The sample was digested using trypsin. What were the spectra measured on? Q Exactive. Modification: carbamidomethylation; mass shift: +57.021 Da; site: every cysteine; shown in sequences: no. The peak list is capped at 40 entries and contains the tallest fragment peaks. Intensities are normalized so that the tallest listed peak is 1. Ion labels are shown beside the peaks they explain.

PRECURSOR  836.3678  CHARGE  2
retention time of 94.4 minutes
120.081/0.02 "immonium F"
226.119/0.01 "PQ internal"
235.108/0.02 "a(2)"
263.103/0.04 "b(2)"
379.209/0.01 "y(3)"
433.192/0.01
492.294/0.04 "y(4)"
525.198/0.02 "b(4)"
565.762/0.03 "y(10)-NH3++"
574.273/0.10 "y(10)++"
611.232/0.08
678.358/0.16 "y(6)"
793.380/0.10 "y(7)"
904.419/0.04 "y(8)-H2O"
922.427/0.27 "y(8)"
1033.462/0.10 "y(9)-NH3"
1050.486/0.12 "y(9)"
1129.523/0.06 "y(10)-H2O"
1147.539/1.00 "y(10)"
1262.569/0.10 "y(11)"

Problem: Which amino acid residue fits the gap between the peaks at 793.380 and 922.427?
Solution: The match is glutamate (E): gap 129.047, residue mass 129.043.

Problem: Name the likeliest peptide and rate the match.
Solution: {"FDFDPQEDGELGFR": "99%"}